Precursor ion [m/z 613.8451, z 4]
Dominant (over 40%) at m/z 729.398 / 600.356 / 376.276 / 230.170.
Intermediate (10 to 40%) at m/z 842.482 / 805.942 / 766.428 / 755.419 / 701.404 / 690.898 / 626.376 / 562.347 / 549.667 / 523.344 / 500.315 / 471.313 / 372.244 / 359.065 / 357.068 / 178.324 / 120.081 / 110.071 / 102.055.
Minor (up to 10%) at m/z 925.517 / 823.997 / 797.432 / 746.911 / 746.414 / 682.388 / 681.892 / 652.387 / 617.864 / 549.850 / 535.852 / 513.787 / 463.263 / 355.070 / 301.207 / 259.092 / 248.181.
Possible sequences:
#1 [+229.1629]-AAVEQ[+0.9840]LTEEQK[+229.1629]NEFK[+229.1629], probability 0.99
Monoisotopic mass: 2451.3466 Da
Backbone bonds with an ion: 14 of 14
Protein's organism: Mus musculus
Residues the ladder does not order: none
Annotation: 102.055 E immonium, 120.081 F immonium, 230.170 whole tag, 259.092 int(EQ[+0.9840]), 301.207 b_1, 372.244 b_2, 376.276 y_1, 471.313 b_3, 523.344 y_2, 562.347 y_5^2+, 600.356 b_4, 617.864 y_6-NH3^2+, 626.376 y_6^2+, 652.387 y_3, 681.892 y_7-H2O^2+, 682.388 y_7-NH3^2+, 690.898 y_7^2+, 701.404 a_5, 729.398 b_5, 746.414 y_8-H2O^2+, 746.911 y_8-NH3^2+, 755.419 y_8^2+, 766.428 y_4, 797.432 y_9-NH3^2+, 805.942 y_9^2+, 842.482 b_6, 925.517 b_7-H2O

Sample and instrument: The sample was prepared from Mus musculus. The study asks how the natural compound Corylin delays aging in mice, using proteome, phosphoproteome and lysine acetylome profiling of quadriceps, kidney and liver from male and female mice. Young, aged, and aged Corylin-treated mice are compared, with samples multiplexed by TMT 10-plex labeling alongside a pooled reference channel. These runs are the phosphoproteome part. Tissue proteins extracted, trypsin digested, TMT 10-plex labeled and pooled; acetyl-lysine immunoaffinity enrichment, then TiO2 phosphopeptide enrichment of flow-through; 2D nanoLC-MS/MS on Dionex UltiMate 3000 with Orbitrap Fusion Lumos, MS2 quantification. Experimental condition: strain: C57BL/6J; material: quadriceps muscle; extract: TiO2 phosphopeptide enrichment (acetyl-lysine flow-through); sex: male; mixed groups: young, aged, aged + Corylin, pooled reference. The digest was prepared with trypsin. Tandem mass spectra were obtained on Orbitrap Fusion Lumos.